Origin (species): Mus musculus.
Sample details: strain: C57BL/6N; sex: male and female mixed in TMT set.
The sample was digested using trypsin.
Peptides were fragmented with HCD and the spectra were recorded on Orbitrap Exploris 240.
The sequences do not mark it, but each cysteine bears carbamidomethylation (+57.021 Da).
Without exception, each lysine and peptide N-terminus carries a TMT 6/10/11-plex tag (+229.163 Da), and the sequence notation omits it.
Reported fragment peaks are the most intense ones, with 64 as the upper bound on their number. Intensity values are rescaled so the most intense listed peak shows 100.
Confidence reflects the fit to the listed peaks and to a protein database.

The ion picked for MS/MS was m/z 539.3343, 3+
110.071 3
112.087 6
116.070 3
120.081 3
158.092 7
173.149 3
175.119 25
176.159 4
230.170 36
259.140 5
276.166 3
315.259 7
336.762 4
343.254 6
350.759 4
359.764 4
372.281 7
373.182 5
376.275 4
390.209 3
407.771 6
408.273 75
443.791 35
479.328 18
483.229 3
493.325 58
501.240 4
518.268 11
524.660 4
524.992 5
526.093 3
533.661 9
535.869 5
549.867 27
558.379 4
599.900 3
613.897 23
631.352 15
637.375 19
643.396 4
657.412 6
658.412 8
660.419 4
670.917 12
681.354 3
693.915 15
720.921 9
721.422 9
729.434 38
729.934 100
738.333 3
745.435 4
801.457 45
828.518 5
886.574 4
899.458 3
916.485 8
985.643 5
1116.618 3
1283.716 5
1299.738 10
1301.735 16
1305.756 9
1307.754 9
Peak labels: 175.12 y_1, 276.17 y_2, 390.21 y_3, 518.27 y_4, 631.35 y_5, 801.46 y_7, 916.49 y_8, 637.38 y_9^2, 343.25 b_1, 350.76 b_2^2, 408.27 b_3^2, 886.57 b_4, 443.79 b_4^2, 985.64 b_5, 493.33 b_5^2, 549.87 b_6^2, 613.90 b_7^2, 670.92 b_8^2, 158.09 y_1-17, 259.14 y_2-17, 373.18 y_3-17, 501.24 y_4-17, 899.46 y_8-17, 315.26 a_1, 533.66 precursor-17^3, 643.40 int KDAV, 112.09 imm R-17, 230.17 whole tag
What it could be:
- LKDAVIQNTR (very strong, 99%)
PTMs: only the fixed ones
Theoretical neutral mass: 1614.9823 Da
Share of listed intensity explained: 58%
Backbone bonds with an ion: 9 of 9
Source protein: Long-chain fatty acid transport protein 5 (Slc27a5, Q4LDG0)
Position in protein: 162-171